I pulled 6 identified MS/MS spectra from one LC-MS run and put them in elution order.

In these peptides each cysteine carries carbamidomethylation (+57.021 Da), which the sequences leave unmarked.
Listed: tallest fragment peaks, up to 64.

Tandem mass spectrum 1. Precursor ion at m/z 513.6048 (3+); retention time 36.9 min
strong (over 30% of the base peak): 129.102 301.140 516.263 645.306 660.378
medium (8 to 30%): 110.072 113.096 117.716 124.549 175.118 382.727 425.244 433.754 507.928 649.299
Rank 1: RLYLNPHEHFGR (0.90)
Share of listed intensity explained: 46% | From protein: ATP synthase subunit e, mitochondrial (CELE_F44E5.1, Q9XU97)
Matched peaks: Imm-H (110.072) | y1 (175.118) | precursor-NH3 3+ (507.928) | y4 (516.263) | y5 (645.306) | b5 (660.378)

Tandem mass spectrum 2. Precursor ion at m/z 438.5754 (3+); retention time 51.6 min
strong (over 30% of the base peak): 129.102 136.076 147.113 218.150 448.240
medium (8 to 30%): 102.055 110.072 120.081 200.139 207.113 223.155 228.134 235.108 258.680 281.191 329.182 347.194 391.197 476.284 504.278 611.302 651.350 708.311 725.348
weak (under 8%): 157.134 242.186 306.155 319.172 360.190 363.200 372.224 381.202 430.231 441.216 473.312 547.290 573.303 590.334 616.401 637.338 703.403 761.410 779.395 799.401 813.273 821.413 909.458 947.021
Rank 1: LKYALNYTEAK (0.99)
Share of listed intensity explained: 72% | From protein: Small ribosomal subunit protein eS4 (rps-4, Q9N3X2)
Matched peaks: Imm-E (102.055) | y1-H2O (129.102) | Imm-Y (136.076) | y1 (147.113) | y2-H2O (200.139) | int. YA-CO (207.113) | y2 (218.150) | int. LN (228.134) | int. YA (235.108) | b2 (242.186) | y5 2+ (306.155) | y3-H2O (329.182) | y3 (347.194) | int. KYA (363.200) | int. LNY (391.197) | y4-H2O (430.231) | y4 (448.240) | b4 (476.284) | y5 (611.302) | y6-NH3 (708.311) | y6 (725.348) | y7-NH3 (821.413) | y8 (909.458)

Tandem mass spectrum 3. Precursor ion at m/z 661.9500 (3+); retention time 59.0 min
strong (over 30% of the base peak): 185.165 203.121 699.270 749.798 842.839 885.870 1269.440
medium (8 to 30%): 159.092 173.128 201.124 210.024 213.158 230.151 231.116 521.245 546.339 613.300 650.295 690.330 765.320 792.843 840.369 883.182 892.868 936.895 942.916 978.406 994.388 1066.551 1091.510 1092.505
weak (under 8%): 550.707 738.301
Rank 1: ISVWTKDCNDDETNMR (0.90)
Share of listed intensity explained: 37% | From protein: Eukaryotic translation initiation factor 4E-1 (ife-1, O45551)
Matched peaks: Imm-W (159.092) | a2 (173.128) | b2 (201.124) | y4 (521.245) | y5 (650.295) | y11 2+ (699.270) | y12 2+ (749.798) | y6 (765.320) | y13 2+ (842.839) | y8 (994.388) | y10 (1269.440)

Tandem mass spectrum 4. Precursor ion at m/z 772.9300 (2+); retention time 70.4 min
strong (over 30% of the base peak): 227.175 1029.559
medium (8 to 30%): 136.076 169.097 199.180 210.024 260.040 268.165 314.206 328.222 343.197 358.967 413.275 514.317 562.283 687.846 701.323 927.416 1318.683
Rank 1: IITSTPGVLTPSSGSK (0.90)
Share of listed intensity explained: 57% | From protein: Hemicentin (him-4, G5EG33)
Matched peaks: a2 (199.180) | b2 (227.175) | int. VLT (314.206) | b3 (328.222) | y6 (562.283) | y11 (1029.559) | y14 (1318.683)

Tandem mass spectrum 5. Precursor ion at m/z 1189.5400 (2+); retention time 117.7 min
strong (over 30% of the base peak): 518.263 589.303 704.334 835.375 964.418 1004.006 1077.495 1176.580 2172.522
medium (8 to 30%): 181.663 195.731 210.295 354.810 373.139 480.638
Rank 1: TIAGEDLDEEEVLEMDAGQSAR (0.90)
Share of listed intensity explained: 68% | From protein: Glycogen [starch] synthase (gsy-1, Q9U2D9)
Matched peaks: int. AGED (373.139) | y5 (518.263) | y6 (589.303) | y7 (704.334) | y8 (835.375) | y9 (964.418) | y10 (1077.495) | y11 (1176.580)

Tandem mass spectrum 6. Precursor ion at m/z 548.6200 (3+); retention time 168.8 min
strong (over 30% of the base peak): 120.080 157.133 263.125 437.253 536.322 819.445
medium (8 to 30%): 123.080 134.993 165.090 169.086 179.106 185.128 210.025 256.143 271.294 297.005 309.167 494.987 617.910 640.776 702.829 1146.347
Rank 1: AIVCSFFPWVVYR (0.90)
Share of listed intensity explained: 48%
Matched peaks: Imm-F (120.080) | a2 (157.133) | b2 (185.128) | y3 (437.253) | y4 (536.322) | y6 (819.445)

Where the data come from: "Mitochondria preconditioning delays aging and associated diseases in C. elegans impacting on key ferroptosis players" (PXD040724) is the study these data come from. Species of origin: Caenorhabditis elegans. The study asks whether mild iron depletion, through frataxin silencing or the iron chelator bipyridine, protects C. elegans against hypoxia-, age- and proteotoxicity-induced neuromuscular decline, possibly by counteracting ferroptosis. Proteomics of worm lysates was used to examine the mechanism. Experimental condition: material: whole worms; extract: tryptic digest of worm lysate. Peptides were produced with trypsin as the protease. Data were collected on Q Exactive.